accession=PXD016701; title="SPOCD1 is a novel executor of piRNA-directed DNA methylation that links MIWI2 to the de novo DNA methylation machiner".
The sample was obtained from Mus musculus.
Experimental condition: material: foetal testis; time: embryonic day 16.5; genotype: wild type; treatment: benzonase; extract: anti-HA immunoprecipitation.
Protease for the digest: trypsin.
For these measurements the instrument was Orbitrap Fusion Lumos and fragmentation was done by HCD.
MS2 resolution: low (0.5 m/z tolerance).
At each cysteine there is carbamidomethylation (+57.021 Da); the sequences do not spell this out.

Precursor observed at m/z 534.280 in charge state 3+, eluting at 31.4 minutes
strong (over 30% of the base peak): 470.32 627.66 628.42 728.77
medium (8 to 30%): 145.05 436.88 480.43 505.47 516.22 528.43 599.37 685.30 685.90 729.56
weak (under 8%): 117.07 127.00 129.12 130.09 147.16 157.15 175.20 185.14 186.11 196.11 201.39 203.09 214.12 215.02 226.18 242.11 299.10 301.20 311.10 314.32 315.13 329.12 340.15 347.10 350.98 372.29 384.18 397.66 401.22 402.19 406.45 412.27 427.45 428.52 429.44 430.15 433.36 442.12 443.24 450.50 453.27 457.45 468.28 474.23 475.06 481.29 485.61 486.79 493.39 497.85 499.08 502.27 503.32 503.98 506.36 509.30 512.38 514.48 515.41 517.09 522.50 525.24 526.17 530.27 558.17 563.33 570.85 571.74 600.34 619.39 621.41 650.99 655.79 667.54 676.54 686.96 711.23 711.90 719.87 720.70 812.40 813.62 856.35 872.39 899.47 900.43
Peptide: GSSDGGLQSGKPSAPKK
P(correct): 0.99
PTMs: none
Theoretical neutral mass: 1599.8216 Da
Share of listed intensity explained: 28%
Bonds covered: 6 of 16
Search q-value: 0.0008
From protein: Proline-, glutamic acid- and leucine-rich protein 1 (Pelp1, Q9DBD5)
Residues: 481-497
Organism: Mus musculus
Precursor neutral mass: 1599.818 Da
Stretches of unproven order: G1-S2, S3-G5, G6-L7, S9-A14, P15-K16
Ion assignments: 147.16 y1 | 372.29 y3 | 899.47 y9 | 514.48 y10++ | 599.37 y12++ | 728.77 y15++ | 145.05 b2 | 512.38 y5-H2O | 505.47 y10-H2O++ | 214.12 b3-H2O | 329.12 b4-H2O | 117.07 a2 | 627.66 y13++ or y6 | 685.30 y14++ or b8-NH3 | 528.43 prec-H2O+++ | 900.43 y9 M+1